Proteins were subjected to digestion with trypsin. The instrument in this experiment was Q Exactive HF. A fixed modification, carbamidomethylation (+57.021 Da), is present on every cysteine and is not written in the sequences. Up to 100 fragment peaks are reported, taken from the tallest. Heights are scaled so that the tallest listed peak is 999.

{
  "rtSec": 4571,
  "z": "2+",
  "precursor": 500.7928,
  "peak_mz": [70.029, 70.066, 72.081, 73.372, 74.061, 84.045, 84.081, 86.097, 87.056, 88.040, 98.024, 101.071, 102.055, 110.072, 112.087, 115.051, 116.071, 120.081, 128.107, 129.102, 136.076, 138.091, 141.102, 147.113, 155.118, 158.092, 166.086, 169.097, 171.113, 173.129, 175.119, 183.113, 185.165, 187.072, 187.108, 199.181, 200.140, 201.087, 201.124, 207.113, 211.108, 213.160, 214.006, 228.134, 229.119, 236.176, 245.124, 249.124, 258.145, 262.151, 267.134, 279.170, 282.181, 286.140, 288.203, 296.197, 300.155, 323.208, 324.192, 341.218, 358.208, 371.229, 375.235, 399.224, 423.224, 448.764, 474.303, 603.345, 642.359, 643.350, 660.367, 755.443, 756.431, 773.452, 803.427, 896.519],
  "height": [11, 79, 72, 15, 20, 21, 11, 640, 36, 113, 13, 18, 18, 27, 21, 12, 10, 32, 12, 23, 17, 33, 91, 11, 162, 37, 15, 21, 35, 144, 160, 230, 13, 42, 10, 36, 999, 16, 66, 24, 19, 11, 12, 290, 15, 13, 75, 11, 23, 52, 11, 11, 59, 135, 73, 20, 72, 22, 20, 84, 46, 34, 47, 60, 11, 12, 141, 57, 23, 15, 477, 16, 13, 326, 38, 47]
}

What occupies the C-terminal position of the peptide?
Residue: arginine (R).

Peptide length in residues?
Its length is 9 residues.

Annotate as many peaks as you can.
| m/z | ion |
|---|---|
| 72.081 | imm(V) |
| 84.045 | imm(E-H2O) |
| 86.097 | imm(L/I) |
| 87.056 | a1 |
| 102.055 | imm(E) |
| 112.087 | imm(R-NH3) |
| 158.092 | y1-NH3 |
| 171.113 | internal IG |
| 173.129 | internal IS-CO |
| 175.119 | y1 |
| 183.113 | internal IS-H2O |
| 185.165 | internal VI-CO |
| 187.072 | internal GE |
| 200.140 | a2 |
| 201.124 | internal IS |
| 211.108 | b2-NH3 |
| 213.160 | internal VI |
| 228.134 | b2 |
| 229.119 | internal EV |
| 245.124 | y2-NH3 |
| 262.151 | y2 |
| 286.140 | internal GEV |
| 300.155 | internal IGE |
| 323.208 | b3-H2O |
| 324.192 | b3-NH3 |
| 341.218 | b3 |
| 358.208 | y3-NH3 |
| 375.235 | y3 |
| 399.224 | internal IGEV |
| 474.303 | y4 |
| 603.345 | y5 |
| 642.359 | y6-H2O |
| 660.367 | y6 |
| 755.443 | y7-H2O |
| 756.431 | y7-NH3 |
| 773.452 | y7 |

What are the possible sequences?
NLIGEVISR
Chance of being right: 99%

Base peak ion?
The signal at m/z 200.140 is annotated a2: the first 2 residues (NL), charge 1+, minus CO.

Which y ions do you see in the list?
y1, y2, y3, y4, y5, y6 and y7.